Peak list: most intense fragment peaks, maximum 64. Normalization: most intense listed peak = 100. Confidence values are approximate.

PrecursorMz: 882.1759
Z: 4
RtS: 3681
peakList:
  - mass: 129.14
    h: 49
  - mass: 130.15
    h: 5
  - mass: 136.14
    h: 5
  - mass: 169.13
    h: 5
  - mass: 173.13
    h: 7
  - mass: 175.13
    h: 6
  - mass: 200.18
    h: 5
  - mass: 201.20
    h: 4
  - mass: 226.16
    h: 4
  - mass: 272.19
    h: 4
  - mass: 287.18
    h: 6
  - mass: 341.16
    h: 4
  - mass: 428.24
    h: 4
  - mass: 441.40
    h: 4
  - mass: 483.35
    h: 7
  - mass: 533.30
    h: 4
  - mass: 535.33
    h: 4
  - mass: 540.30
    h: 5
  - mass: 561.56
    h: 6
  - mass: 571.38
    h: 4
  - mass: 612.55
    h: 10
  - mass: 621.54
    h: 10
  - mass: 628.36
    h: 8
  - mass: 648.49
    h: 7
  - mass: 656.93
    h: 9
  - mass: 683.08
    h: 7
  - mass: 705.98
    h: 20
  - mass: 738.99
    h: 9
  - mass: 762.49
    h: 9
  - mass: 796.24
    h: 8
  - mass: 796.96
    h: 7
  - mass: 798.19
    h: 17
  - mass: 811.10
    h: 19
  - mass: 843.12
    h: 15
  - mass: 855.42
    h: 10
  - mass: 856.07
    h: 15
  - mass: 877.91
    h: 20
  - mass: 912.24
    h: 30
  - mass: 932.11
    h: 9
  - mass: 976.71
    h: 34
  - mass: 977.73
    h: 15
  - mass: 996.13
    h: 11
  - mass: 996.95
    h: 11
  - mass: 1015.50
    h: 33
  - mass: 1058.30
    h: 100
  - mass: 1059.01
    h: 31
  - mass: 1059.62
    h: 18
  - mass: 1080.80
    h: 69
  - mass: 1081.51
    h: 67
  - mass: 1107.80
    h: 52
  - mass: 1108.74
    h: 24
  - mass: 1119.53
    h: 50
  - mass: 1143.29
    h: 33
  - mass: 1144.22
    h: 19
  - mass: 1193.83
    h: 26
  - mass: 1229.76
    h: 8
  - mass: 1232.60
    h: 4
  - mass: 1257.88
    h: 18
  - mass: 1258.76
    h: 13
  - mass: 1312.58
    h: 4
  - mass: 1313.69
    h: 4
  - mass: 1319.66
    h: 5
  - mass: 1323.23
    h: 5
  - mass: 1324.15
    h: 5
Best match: SAKPVGPEDMGATAVYELDTEKDRDAQSIFER
ID confidence: almost certain, 99%
Elemental formula: C150H237N41O55S
Precursor error: +0.4 ppm
Intensity explained: 61%
Bonds covered: 17 of 31
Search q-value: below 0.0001
Protein: Ring finger protein 113A1 (Rnf113a1, Q8R3P8)
Protein positions: 103-134
Neutral mass: 3524.674 Da
Fragment annotation: y17^2 (1058.30) | y29^3 (1080.80) | b21^2 (1081.51) | y18^2 (1107.80) | y16^2 (976.71) | y27^3 (1015.50) | y19^2 (1143.29) | y15^2 (912.24) | y20^2 (1193.83) | parent-H2O^4 (877.91) | y17^3 (705.98) | y22^2 (1257.88) | y13^2 (798.19) | y26^3 (996.13) | y14^2 (855.42) | b13^2 (621.54) | y18^3 (738.99) | y19^3 or y6-NH3 (762.49) | b14^2 (656.93) | y20^3 (796.24) | y11^2 (683.08) | y1 (175.13) | b6 (540.30) | y23^2 (1323.23) | imm Y (136.14) | b11^2 (535.33) | b9^2 (441.40) | b14 iso1 (1313.69) | b14 (1312.58) | y3^2 (226.16)

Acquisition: In terms of species, the sample is from Mus musculus. The sample: strain: TX1072 female embryonic stem cell line or derived clone; material: embryonic stem cell nuclear extract; extract: anti-FLAG immunoprecipitation, on-bead digest. The enzyme used for digestion was trypsin. Instrument and fragmentation method: Orbitrap Fusion, HCD. Fragment tolerance: 0.5 m/z.